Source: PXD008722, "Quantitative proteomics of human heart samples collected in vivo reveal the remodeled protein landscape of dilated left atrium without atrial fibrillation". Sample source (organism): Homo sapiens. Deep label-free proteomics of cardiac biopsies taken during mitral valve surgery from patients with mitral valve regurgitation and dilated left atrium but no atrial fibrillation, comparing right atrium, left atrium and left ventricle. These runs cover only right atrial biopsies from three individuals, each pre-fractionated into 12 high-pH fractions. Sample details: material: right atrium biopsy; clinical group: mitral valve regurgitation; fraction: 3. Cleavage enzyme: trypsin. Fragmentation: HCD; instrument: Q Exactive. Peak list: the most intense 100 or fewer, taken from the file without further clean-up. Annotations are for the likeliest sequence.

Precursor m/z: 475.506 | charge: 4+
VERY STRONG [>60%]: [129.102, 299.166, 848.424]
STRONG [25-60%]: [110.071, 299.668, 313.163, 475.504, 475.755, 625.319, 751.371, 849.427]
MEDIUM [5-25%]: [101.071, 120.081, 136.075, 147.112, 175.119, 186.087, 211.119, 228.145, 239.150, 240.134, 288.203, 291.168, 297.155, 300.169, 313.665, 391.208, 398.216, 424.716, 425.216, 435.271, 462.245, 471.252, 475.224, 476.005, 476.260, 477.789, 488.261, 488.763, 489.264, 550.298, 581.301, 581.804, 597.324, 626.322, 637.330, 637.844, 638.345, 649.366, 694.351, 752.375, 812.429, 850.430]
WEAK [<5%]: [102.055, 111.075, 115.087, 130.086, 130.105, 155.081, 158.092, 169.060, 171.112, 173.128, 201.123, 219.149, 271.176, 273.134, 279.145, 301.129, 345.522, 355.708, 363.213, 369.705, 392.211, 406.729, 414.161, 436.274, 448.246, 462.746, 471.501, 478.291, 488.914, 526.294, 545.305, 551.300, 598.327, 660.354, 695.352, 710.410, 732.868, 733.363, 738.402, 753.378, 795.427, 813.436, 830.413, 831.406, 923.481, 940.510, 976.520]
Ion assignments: 848.42 y8 | 110.07 imm(H) | 849.43 y8 iso1 | 625.32 b5 | 313.16 b5++ | 751.37 y7 | 475.76 prec++++ iso1 | 475.50 prec++++ | 435.27 y3 | 391.21 b3 | 175.12 y1 | 476.01 prec++++ iso2 | 120.08 imm(F) | 488.26 b4 | 752.38 y7 iso1 | 626.32 b5 iso1 | 313.67 b5++ iso1 | 424.72 y8++ | 694.35 y6 | 637.84 y12++ | 228.15 b2 | 581.30 y11++ | 597.32 a5 | 850.43 y8 iso2 | 101.07 imm(Q) | 398.22 b7++ | 211.12 b2-NH3 | 288.20 y2 | 638.35 y12++ iso1 | 550.30 y4 | 489.26 b4 iso1 | 476.26 prec++++ iso3 | 462.25 b8++ | 581.80 y11++ iso1 | 186.09 internal GQ | 425.22 y8++ iso1 | 136.08 imm(Y) | 637.33 y5 | 471.25 y13+++ | 976.52 y9 | 369.71 b6++ | 436.27 y3 iso1 | 488.91 b14+++ | 923.48 b8 | 738.40 b6 | 830.41 y8-H2O | 732.87 b14++ | 158.09 y1-NH3 | 271.18 y2-NH3 | 363.21 a3 | 171.11 internal LG | 414.16 internal PGGSD | 462.75 b8++ iso1 | 795.43 b7 | 526.29 b9++ | 695.35 y6 iso1 | 598.33 a5 iso1 | 392.21 b3 iso1 | 710.41 a6 | 733.36 b14++ iso1 | 155.08 internal PG | 753.38 y7 iso2 | 551.30 y4 iso1 | 111.08 imm(H) iso1
Best hit: ARYPHLGQKPGGSDFLR (0.99)
Mods: none
Formula: C85H131N27O23
Theoretical neutral mass: 1897.9911 Da
Intensity explained: 69%
Bond coverage: 15 of 16
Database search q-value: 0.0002
From protein: cAMP-regulated phosphoprotein 19 (ARPP19, P56211)
Residues: 34-50
Observed mass: 1897.995 Da
Order not fixed by the main ion series: A1-R2